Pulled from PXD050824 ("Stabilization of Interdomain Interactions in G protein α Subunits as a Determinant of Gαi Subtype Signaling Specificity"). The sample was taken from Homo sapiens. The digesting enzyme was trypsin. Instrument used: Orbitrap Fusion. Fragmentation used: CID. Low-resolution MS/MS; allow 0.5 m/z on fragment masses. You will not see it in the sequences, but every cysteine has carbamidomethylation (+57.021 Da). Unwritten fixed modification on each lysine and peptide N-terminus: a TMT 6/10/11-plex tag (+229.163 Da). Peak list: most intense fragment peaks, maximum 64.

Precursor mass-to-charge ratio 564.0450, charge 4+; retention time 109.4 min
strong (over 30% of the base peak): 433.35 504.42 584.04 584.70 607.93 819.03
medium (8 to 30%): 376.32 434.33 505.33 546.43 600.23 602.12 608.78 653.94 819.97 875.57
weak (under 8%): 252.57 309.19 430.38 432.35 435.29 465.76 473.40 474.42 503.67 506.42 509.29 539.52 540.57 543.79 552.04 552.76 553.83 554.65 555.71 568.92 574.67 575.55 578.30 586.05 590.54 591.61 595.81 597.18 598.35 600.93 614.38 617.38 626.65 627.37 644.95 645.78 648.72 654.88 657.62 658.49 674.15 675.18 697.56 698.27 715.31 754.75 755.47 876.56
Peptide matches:
1. EHYSSLCSLSDQLAGK: 0.99
PTMs: only the fixed ones | Molecular formula: C91[13C]8H159N23[15N]2O32S | Calculated monoisotopic mass: 2252.1513 Da | Intensity explained: 34% | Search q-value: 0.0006 | Protein: Metalloreductase STEAP3 (STEAP3, Q658P3) | Residues: 94-109 | Taxon: Homo sapiens | Stretches of unproven order: E1-L9, D11-Q12
Identified fragments:
- 376.32: y1
- 433.35: y2
- 434.33: y2 isotope
- 504.42: y3
- 505.33: y3 isotope
- 617.38: y4
- 653.94: b9 2+
- 697.56: b10 2+
- 819.03: b12 2+
- 875.57: b13 2+